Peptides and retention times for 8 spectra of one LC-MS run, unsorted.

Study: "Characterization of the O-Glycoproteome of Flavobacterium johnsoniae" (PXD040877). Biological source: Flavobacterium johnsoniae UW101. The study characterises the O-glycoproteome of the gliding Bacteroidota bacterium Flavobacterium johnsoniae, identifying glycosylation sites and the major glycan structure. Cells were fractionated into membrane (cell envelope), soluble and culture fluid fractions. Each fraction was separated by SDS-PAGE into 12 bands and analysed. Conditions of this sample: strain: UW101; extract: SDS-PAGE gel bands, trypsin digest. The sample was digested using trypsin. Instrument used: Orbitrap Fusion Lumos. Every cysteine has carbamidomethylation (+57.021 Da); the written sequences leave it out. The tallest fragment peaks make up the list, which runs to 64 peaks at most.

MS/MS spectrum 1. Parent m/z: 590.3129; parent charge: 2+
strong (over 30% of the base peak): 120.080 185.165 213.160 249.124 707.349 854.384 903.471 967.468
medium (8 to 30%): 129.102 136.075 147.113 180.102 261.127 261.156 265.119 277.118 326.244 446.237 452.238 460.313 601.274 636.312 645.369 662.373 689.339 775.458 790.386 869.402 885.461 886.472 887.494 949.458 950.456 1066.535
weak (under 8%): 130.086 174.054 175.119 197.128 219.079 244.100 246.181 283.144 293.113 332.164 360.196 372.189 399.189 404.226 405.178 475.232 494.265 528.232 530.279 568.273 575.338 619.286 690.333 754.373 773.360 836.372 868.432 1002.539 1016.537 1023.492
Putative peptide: IVLM(ox)AW(kyn)GQNK [highly likely, 90%]
Labelled peaks:
129.102,y1-H2O
130.086,y1-NH3
147.113,y1
185.165,a2
213.160,b2
219.079,M(ox)A internal
261.127,LM(ox) internal
261.156,y2
326.244,b3
332.164,LM(ox)A internal
360.196,VLM(ox) internal
372.189,y3-NH3
446.237,y4
619.286,y5-NH3
636.312,y5
707.349,y6
790.386,y7-CH4SO
854.384,y7
903.471,y8-CH4SO
967.468,y8
1002.539,y9-CH4SO
1066.535,y9
RT (min): 29.1

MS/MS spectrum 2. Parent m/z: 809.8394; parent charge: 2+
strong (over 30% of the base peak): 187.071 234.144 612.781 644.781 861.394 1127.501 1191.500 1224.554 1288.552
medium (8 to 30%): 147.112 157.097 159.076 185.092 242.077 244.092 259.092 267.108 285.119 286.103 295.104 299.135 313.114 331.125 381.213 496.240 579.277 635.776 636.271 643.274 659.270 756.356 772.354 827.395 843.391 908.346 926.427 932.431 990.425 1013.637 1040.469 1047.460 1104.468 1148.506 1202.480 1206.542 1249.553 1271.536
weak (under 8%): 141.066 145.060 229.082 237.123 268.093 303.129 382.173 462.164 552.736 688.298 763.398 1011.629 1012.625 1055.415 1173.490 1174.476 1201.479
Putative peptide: ADGSPSNM(ox)ALM(diox)DFSK [highly likely, 90%]
Labelled peaks:
145.060,GS internal
147.112,y1
157.097,SP-CO internal
159.076,a2
185.092,SP internal
187.071,b2
234.144,y2
244.092,b3
299.135,PSN internal
303.129,a4
313.114,b4-H2O
331.125,b4
381.213,y3
496.240,y4
552.736,y9++
612.781,y11-CH4SO++
635.776,y11-H2O++
636.271,y11-NH3++
644.781,y11++
659.270,y5
688.298,y12++
772.354,y6
843.391,y7
926.427,y8-CH4SO
990.425,y8
1040.469,y9-CH4SO
1104.468,y9
1127.501,y10-CH4SO
1173.490,y10-H2O
1174.476,y10-NH3
1191.500,y10
1224.554,y11-CH4SO
1271.536,y11-NH3
1288.552,y11
RT (min): 29.1

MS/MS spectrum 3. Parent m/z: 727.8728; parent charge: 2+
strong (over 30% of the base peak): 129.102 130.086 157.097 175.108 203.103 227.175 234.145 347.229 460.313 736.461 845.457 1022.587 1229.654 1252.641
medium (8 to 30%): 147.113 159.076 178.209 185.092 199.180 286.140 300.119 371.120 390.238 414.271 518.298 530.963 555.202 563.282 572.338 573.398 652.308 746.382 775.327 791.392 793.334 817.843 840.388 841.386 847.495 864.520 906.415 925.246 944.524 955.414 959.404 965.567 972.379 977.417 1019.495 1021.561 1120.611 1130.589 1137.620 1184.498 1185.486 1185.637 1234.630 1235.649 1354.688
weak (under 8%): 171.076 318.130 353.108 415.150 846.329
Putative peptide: TTDDGTQYLLISK [almost certain, 99%]
Labelled peaks:
129.102,y1-H2O
130.086,y1-NH3
147.113,y1
159.076,GT internal
175.108,a2
185.092,b2-H2O
199.180,LL-CO internal
203.103,b2
227.175,LL internal
234.145,y2
300.119,b3-H2O
318.130,b3
347.229,y3
390.238,YLL internal
415.150,b4-H2O
460.313,y4
518.298,QYLL internal
573.398,y5
736.461,y6
847.495,y7-NH3
864.520,y7
965.567,y8
977.417,b9-H2O
1022.587,y9
1137.620,y10
1234.630,y11-H2O
1252.641,y11
RT (min): 34.4

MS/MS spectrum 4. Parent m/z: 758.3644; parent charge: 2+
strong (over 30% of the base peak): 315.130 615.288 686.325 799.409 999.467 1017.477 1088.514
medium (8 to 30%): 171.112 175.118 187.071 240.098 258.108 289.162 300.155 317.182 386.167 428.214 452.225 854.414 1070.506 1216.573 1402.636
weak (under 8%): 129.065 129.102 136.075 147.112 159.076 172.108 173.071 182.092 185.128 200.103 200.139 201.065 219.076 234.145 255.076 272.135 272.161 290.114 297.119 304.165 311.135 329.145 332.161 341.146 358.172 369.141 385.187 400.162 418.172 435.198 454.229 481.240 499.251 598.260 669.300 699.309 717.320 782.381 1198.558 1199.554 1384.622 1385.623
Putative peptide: IGEQAW(diox)IAYYNR [highly likely, 90%]
Labelled peaks:
136.075,imm(Y)
159.076,GE-CO internal
171.112,b2
172.108,QA-CO internal
175.118,y1
185.128,IA internal
187.071,GE internal
200.103,QA internal
240.098,EQ-H2O internal
258.108,EQ internal
272.135,y2-NH3
272.161,a3
289.162,y2
290.114,AW(diox) internal
297.119,GEQ-H2O internal
300.155,b3
304.165,W(diox)I-CO internal
311.135,EQA-H2O internal
315.130,GEQ internal
329.145,EQA internal
332.161,W(diox)I internal
386.167,GEQA internal
418.172,QAW(diox) internal
428.214,b4
435.198,y3-NH3
452.225,y3
481.240,b5-H2O
499.251,b5
598.260,y4-NH3
615.288,y4
669.300,y5-NH3
686.325,y5
699.309,b6-H2O
717.320,b6
782.381,y6-NH3
799.409,y6
1017.477,y7
1088.514,y8
1199.554,y9-NH3
1216.573,y9
1384.622,y11-H2O
1385.623,y11-NH3
1402.636,y11
RT (min): 31.5

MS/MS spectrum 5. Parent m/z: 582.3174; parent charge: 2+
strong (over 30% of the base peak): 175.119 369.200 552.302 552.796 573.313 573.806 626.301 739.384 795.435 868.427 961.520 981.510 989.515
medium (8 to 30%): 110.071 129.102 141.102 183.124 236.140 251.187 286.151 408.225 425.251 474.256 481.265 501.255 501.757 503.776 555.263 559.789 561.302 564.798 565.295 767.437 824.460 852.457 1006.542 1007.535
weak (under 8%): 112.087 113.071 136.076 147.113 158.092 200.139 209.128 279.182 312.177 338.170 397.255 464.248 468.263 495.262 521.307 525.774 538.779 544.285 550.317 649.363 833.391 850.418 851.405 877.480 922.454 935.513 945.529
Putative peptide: (+26)-RLELAGEGHR [highly likely, 90%]
Labelled peaks:
110.071,imm(H)
112.087,imm(R-NH3)
158.092,y1-NH3
175.119,y1
183.124,b1
279.182,b2-NH3
312.177,y2
369.200,y3
397.255,a3
408.225,b3-NH3
425.251,b3
495.262,b9++
521.307,b4-NH3
555.263,y5
573.313,precursor-H2O++
573.806,precursor-NH3++
626.301,y6
649.363,b6-NH3
739.384,y7
767.437,a7
795.435,b7
824.460,a8
850.418,y8-H2O
851.405,y8-NH3
852.457,b8
868.427,y8
961.520,a9
981.510,y9
989.515,b9
RT (min): 23.2

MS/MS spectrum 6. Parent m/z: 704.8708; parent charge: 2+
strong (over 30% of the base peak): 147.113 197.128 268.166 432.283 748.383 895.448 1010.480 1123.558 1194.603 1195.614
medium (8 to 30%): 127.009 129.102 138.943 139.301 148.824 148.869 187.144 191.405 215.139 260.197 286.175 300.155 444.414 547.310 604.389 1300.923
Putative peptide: LTALDFSNN(deam)TALK [highly likely, 95%]
Labelled peaks:
129.102,y1-H2O
147.113,y1
187.144,a2
197.128,b2-H2O
215.139,b2
260.197,y2
268.166,b3-H2O
286.175,b3
300.155,ALD internal
432.283,y4
547.310,y5
748.383,b7
895.448,y8
1010.480,y9
1123.558,y10
1194.603,y11
1195.614,y11 13C
RT (min): 36.9

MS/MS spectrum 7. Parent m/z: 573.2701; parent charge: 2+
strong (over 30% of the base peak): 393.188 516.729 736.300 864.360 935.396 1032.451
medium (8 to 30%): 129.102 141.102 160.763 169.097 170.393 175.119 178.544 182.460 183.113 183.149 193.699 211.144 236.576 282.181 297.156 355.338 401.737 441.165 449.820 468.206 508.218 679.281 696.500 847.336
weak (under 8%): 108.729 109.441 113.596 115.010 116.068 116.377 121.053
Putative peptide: IPAQGGNDW(diox)R [highly likely, 90%]
Labelled peaks:
141.102,PA-CO internal
169.097,PA internal
175.119,y1
183.149,a2
211.144,b2
282.181,b3
297.156,PAQ internal
393.188,y2
468.206,y8++
508.218,y3
516.729,y9++
679.281,y5
736.300,y6
847.336,y7-NH3
864.360,y7
935.396,y8
1032.451,y9
RT (min): 22.4

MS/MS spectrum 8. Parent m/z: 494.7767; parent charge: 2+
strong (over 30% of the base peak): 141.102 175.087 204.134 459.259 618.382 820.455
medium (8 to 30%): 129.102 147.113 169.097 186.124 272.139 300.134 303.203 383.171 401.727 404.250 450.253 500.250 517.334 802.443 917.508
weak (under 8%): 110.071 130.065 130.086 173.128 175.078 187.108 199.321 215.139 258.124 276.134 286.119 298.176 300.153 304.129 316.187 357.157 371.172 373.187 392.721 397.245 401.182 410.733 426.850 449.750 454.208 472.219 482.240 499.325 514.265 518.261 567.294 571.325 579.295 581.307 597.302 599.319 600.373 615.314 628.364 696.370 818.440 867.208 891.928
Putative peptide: APW(ox)TLTVGK [highly likely, 90%]
Labelled peaks:
129.102,y1-H2O
130.086,y1-NH3
141.102,a2
147.113,y1
169.097,b2
186.124,y2-H2O
187.108,y2-NH3
204.134,y2
215.139,TL internal
272.139,PW(ox)-CO internal
276.134,W(ox)T-CO internal
286.119,W(ox)T-H2O internal
298.176,TLT-H2O internal
300.134,PW(ox) internal
303.203,y3
304.129,W(ox)T internal
316.187,TLT internal
371.172,b3
383.171,PW(ox)T-H2O internal
401.182,PW(ox)T internal
401.727,y7-H2O++
404.250,y4
410.733,y7++
450.253,y8-H2O++
454.208,b4-H2O
459.259,y8++
472.219,b4
499.325,y5-H2O
514.265,PW(ox)TL internal
517.334,y5
518.261,W(ox)TLT internal
567.294,b5-H2O
600.373,y6-H2O
615.314,PW(ox)TLT internal
618.382,y6
802.443,y7-H2O
820.455,y7
917.508,y8
RT (min): 30.7